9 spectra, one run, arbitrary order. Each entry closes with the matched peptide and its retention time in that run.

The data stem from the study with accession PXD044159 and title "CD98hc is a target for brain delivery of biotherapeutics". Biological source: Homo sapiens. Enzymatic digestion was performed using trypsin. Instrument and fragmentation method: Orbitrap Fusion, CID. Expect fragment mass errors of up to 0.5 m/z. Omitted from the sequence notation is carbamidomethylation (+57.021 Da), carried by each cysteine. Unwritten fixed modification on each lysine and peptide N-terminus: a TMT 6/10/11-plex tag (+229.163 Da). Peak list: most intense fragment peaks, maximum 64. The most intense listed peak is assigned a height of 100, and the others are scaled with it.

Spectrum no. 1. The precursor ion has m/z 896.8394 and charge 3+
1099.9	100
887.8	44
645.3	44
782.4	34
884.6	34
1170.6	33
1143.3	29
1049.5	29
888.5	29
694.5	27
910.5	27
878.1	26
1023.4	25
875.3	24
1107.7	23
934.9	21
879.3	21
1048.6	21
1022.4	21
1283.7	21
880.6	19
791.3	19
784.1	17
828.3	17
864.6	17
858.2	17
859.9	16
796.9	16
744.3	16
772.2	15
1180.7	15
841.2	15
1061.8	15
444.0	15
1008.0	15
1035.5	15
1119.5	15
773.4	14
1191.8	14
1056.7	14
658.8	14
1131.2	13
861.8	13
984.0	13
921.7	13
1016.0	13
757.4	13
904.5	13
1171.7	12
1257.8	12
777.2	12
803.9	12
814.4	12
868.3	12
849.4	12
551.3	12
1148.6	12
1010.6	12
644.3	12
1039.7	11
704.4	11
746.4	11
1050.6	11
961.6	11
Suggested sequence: VVLYSLGSAQSALFLQHGLATQR (confidence 99%)
Labelled peaks: 645.3 [y6], 694.5 [b12-H2O++], 704.4 [b4], 782.4 [y7], 864.6 [y16++], 904.5 [b6], 910.5 [y8], 961.6 [b7], 1023.4 [y9], 1048.6 [b8], 1107.7 [b19++], 1131.2 [y21++], 1143.3 [b20++], 1170.6 [y10], 1171.7 [y10 isotope], 1180.7 [y22++], 1257.8 [b22++], 1283.7 [y11]
Elution time: 162.5 minutes

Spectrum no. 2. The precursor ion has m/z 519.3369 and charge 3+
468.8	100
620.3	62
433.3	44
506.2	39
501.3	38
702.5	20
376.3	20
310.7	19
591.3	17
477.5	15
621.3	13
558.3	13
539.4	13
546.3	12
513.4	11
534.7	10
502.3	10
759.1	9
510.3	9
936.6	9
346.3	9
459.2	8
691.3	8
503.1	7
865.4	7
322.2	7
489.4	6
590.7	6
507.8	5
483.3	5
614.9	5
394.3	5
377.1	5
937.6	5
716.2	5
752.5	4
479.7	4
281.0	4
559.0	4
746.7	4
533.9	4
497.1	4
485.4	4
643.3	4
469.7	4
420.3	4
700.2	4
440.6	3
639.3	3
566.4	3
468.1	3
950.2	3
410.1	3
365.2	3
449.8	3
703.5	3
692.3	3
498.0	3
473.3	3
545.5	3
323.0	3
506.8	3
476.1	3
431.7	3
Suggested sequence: APQLLIAPFK (confidence 95%)
Labelled peaks: 310.7 [y3++], 346.3 [y4++], 376.3 [y1], 377.1 [y1 isotope], 433.3 [b6++], 459.2 [y6++], 468.8 [b7++], 506.2 [y2-NH3], 513.4 [p-H2O+++], 591.3 [b9++], 620.3 [y3], 639.3 [b4], 691.3 [y4], 692.3 [y4 isotope], 752.5 [b5], 865.4 [b6], 936.6 [b7], 937.6 [b7 isotope]
Elution time: 153.4 minutes

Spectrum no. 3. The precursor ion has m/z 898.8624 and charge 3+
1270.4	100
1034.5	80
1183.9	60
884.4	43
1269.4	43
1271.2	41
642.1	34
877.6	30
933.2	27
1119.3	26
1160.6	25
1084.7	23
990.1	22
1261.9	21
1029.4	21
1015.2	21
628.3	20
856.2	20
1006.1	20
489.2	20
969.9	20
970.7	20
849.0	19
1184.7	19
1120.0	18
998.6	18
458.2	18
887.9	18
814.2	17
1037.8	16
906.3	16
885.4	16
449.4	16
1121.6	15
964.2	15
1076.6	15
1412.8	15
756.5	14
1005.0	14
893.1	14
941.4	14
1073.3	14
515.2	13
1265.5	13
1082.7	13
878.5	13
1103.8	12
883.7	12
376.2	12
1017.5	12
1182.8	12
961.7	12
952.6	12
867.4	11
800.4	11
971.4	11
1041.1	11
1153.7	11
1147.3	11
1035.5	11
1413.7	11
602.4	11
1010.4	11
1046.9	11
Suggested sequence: VEGLGAGAGGAGRPFGLTPPTILK (confidence 99%)
Labelled peaks: 376.2 [y1], 449.4 [y6++], 458.2 [b2], 489.2 [y2], 515.2 [b3], 602.4 [y3], 628.3 [b4], 642.1 [b13++], 756.5 [b6], 800.4 [y5], 849.0 [b17++ or y14++], 877.6 [y15++], 884.4 [b8], 885.4 [b8 isotope], 893.1 [p-H2O+++], 906.3 [y16++], 941.4 [b9 or y17++], 969.9 [y18++], 998.6 [y7 or b10], 1006.1 [y19++], 1034.5 [y20++], 1046.9 [b21++], 1103.8 [b22++], 1119.3 [y22++], 1183.9 [y23++], 1412.8 [y11], 1413.7 [y11 isotope]
Elution time: 143.7 minutes

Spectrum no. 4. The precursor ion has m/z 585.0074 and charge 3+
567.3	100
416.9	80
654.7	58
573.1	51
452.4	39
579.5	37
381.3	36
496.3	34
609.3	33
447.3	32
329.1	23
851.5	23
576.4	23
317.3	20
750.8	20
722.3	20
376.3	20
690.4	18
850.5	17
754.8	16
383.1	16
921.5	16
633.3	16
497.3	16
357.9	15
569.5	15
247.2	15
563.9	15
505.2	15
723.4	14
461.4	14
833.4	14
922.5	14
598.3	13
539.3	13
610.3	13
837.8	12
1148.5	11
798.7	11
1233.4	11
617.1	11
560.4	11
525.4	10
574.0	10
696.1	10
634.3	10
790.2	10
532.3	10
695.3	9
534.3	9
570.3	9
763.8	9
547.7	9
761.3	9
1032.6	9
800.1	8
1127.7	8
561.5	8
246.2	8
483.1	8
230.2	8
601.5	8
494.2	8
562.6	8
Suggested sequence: GAFQQAAQILLHAR (confidence 99%)
Labelled peaks: 246.2 [y2], 381.3 [b5++], 383.1 [y3], 416.9 [y11+++ or b6++], 452.4 [b7++], 461.4 [y8++], 496.3 [y4], 505.2 [b3], 563.9 [b9-H2O++], 573.1 [b9++], 609.3 [y5], 610.3 [y5 isotope], 633.3 [b4], 722.3 [y6], 761.3 [b5], 790.2 [b13++], 833.4 [y7-NH3], 850.5 [y7], 921.5 [y8]
Elution time: 130.8 minutes

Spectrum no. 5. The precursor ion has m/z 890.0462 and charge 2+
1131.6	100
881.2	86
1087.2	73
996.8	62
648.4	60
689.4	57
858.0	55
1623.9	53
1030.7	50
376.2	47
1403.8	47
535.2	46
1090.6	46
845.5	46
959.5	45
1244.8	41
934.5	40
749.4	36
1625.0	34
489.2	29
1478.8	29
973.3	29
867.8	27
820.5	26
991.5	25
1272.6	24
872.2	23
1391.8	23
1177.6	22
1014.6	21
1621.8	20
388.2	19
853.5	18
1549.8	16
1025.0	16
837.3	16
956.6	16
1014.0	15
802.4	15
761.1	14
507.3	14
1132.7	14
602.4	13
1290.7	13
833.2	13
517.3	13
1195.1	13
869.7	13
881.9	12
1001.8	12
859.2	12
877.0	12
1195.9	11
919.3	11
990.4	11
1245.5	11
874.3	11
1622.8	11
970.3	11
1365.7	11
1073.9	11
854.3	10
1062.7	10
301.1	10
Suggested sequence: ASFITANGVSLLK (confidence 99%)
Labelled peaks: 301.1 [b1], 376.2 [y1], 388.2 [b2], 489.2 [y2], 507.3 [a3], 517.3 [b3-H2O], 535.2 [b3], 602.4 [y3], 648.4 [b4], 689.4 [y4], 749.4 [b5], 802.4 [b6-H2O], 820.5 [b6], 845.5 [y6], 881.2 [p-H2O++], 934.5 [b7], 959.5 [y7], 991.5 [b8], 1030.7 [y8], 1090.6 [b9], 1131.6 [y9], 1132.7 [y9 isotope], 1177.6 [b10], 1244.8 [y10], 1272.6 [b11-H2O], 1290.7 [b11], 1391.8 [y11], 1403.8 [b12], 1478.8 [y12]
Elution time: 142.2 minutes

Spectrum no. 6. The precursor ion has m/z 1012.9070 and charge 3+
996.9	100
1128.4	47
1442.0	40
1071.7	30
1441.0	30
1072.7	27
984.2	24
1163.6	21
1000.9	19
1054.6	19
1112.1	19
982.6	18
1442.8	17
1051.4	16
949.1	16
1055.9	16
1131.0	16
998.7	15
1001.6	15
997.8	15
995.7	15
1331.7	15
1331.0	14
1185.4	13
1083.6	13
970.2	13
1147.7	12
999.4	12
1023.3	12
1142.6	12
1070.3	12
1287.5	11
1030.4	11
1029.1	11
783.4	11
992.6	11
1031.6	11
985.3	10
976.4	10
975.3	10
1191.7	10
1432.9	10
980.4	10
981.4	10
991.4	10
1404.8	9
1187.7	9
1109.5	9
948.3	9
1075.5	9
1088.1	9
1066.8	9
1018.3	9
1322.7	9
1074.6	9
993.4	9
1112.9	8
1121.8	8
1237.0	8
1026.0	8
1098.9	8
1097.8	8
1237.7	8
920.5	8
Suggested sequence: FSTFAGSITGPLYTHRPPITISSK (confidence 99%)
Labelled peaks: 783.4 [b5], 999.4 [y16++], 1071.7 [y8], 1187.7 [b20++], 1237.0 [y21++], 1287.5 [y22++], 1331.0 [y23++]
Elution time: 136.5 minutes

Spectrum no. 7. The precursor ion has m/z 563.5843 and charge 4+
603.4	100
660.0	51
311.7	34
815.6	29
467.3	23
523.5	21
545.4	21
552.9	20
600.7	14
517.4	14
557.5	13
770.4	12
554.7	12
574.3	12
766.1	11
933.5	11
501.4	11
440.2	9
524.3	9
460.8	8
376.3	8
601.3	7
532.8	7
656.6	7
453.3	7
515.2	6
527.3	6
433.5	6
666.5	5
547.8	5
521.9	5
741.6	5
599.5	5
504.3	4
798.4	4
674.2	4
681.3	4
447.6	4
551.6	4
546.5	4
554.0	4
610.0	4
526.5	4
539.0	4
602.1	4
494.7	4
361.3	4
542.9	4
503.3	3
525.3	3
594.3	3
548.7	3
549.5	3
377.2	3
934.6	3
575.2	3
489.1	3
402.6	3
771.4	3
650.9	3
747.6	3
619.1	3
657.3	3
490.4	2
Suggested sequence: LALENYITALQAVPPRPR (confidence 99%)
Labelled peaks: 311.7 [y5++], 460.8 [y8++], 467.3 [b6++], 517.4 [y9++], 527.3 [b3], 552.9 [y10++], 574.3 [b8++], 603.4 [y11++], 660.0 [y12++], 766.1 [b12++], 770.4 [b5], 771.4 [b5 isotope], 798.4 [y14++], 815.6 [b13++], 933.5 [b6], 934.6 [b6 isotope]
Elution time: 158.2 minutes

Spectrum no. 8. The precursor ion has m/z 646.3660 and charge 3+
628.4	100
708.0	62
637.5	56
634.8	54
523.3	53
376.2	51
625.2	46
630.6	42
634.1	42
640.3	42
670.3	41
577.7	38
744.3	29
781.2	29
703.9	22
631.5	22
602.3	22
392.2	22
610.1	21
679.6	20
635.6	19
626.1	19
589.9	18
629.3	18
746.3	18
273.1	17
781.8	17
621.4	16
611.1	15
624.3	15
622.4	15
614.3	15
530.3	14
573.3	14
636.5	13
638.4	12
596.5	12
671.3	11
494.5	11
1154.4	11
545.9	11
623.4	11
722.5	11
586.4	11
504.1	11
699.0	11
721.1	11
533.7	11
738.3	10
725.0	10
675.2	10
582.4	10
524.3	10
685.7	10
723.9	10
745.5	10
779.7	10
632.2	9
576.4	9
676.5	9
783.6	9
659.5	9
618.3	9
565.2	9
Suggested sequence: SLSGTAFGGFLM[+15.9949]FK (confidence 90%)
Labelled peaks: 376.2 [y1], 494.5 [y6++], 504.1 [b9++], 523.3 [y2], 524.3 [y2 isotope], 577.7 [b10++], 596.5 [y8++], 625.2 [b11-H2O++], 634.8 [b11++], 640.3 [p-H2O+++], 670.3 [y3], 671.3 [y3 isotope], 675.2 [b5], 699.0 [b12-H2O++], 708.0 [b12++], 746.3 [b6], 783.6 [y4], 1154.4 [b10]
Elution time: 174.8 minutes

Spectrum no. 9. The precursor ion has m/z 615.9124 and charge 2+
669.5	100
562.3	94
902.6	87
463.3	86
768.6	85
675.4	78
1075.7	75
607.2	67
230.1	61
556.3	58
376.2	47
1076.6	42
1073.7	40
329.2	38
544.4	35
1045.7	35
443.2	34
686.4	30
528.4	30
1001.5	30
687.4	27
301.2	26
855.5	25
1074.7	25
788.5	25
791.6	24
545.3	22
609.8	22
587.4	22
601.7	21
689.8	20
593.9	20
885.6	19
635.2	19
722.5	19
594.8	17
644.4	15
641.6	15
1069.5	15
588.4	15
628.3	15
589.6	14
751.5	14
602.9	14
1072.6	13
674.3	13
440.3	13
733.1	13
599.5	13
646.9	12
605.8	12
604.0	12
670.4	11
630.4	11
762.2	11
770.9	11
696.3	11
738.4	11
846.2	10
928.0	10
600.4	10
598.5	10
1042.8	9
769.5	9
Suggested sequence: VNLLVSK (confidence 99%)
Labelled peaks: 301.2 [a1], 329.2 [b1], 376.2 [y1], 443.2 [b2], 463.3 [y2], 528.4 [a3], 544.4 [y3-H2O], 556.3 [b3], 562.3 [y3], 607.2 [p-H2O++], 669.5 [b4], 670.4 [b4 isotope], 675.4 [y4], 751.5 [b5-NH3], 768.6 [b5], 769.5 [b5 isotope], 788.5 [y5], 855.5 [b6], 885.6 [y6-NH3], 902.6 [y6]
Elution time: 102.2 minutes